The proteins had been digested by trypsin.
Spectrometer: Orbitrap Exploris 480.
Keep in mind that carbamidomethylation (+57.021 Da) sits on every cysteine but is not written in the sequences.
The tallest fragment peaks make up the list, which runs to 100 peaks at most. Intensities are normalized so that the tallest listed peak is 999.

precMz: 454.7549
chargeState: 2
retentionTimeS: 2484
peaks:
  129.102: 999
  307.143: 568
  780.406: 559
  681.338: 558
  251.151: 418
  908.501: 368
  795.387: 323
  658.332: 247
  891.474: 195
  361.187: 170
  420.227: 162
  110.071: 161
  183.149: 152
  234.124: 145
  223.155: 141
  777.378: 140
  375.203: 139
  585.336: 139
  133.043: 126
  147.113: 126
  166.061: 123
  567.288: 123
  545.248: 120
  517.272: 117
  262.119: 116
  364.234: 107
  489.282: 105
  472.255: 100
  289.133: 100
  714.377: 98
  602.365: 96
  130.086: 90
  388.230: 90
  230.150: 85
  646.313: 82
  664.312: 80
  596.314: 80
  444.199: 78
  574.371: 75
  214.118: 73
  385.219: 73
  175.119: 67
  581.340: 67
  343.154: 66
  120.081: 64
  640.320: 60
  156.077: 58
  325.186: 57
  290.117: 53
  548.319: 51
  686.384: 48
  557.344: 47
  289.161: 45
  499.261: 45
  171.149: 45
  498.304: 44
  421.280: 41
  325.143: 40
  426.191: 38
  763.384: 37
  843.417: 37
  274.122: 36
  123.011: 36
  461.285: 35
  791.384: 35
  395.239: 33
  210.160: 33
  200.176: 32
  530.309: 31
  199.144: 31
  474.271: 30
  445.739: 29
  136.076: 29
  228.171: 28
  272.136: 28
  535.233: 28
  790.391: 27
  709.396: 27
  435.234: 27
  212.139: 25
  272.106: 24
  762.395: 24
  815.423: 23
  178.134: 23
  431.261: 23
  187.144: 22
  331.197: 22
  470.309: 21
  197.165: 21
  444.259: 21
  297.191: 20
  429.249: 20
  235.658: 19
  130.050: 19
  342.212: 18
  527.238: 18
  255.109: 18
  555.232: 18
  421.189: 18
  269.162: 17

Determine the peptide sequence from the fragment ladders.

The precursor's neutral mass is 907.495 Da, given m/z 454.7549 and charge 2+.

Stepping through the y ions from the C-terminus, beginning from water plus a proton (19.018):
y1 147.113: +128.095 = K
y2 307.143: +160.030 = C(+57.02)
y3 420.227: +113.084 = L/I
y5 681.338: +261.111 = a gap, perhaps F + N
y6 780.406: +99.068 = V
Beyond the last y ion, up to the whole peptide (MH+): 128.10 = K

Beginning at a proton (1.007), read the b ions from the N-terminus:
b2 228.171: +227.164 = a gap, perhaps K + V
b3 342.212: +114.041 = N
b4 489.282: +147.070 = F
b5 602.365: +113.083 = L/I
b6 762.395: +160.030 = C(+57.02)
Gap from the last b ion to MH+ - H2O: 128.10 = K

Sequence matched: KVNFICK (theoretical mass 907.495 Da). The mass differences alone cannot distinguish L from I.

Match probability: 99%
Fragment matches: immonium F at 120.08; y1-18 at 129.10; y1-17 at 130.09; immonium C(cam) at 133.04; y1 at 147.11; a2 at 200.18; b2-18 at 210.16; b2 at 228.17; y2-18 at 289.13; y2-17 at 290.12; y2 at 307.14; b3-17 at 325.19; b3 at 342.21; int VNF at 361.19; int NFI at 375.20; y3 at 420.23; int FIC at 421.19; a4 at 461.29; b4-17 at 472.26; int VNFI at 474.27; b4 at 489.28; int NFIC at 535.23; a5 at 574.37; b5-17 at 585.34; b5 at 602.37; y5-17 at 664.31; y5 at 681.34; b6 at 762.40; y6-17 at 763.38; y6 at 780.41; precursor at 908.50